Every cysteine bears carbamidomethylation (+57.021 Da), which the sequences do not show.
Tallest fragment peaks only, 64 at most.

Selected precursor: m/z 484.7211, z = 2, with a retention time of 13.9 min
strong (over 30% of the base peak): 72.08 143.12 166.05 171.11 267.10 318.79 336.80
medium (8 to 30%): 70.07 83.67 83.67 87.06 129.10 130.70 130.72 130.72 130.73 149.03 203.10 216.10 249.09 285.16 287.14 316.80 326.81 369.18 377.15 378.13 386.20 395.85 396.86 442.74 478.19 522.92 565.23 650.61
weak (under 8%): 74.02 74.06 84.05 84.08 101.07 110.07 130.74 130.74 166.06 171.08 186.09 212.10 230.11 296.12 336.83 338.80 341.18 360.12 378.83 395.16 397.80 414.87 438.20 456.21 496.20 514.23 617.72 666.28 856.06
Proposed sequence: VANTSTQTM(ox)
Reliability: near certain, 99%
Other possibilities: -
PTMs: oxidation on M9
Formula: C37H65N11O17S
Error: -0.4 ppm
Bond coverage: 7 of 8
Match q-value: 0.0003
Precursor neutral mass: 967.428 Da
Peak identities: 72.08: imm. V; 74.06: imm. T; 84.05: imm. Q-NH3; 87.06: imm. N; 101.07: imm. Q; 143.12: a(2); 166.05: y(1); 171.11: b(2); 186.09: AN internal; 203.10: y(2)-CH4SO; 212.10: TQ-H2O internal; 216.10: NT internal; 230.11: TQ internal; 249.09: y(2)-H2O; 267.10: y(2); 285.16: b(3); 287.14: ANT internal; 369.18: b(4)-NH3; 377.15: y(3)-H2O; 378.13: y(3)-NH3; 386.20: b(4); 395.16: y(3); 456.21: b(5)-NH3; 478.19: y(4)-H2O; 496.20: y(4); 565.23: y(5)-H2O; 666.28: y(6)-H2O

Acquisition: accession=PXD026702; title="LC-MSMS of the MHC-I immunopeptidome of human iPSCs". The sample was obtained from Homo sapiens. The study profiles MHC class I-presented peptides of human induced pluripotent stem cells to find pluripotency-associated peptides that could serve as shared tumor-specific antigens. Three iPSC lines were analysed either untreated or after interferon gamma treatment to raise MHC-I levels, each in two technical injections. Enzyme: none (no digestion step). Instrument for these spectra: Q Exactive HF.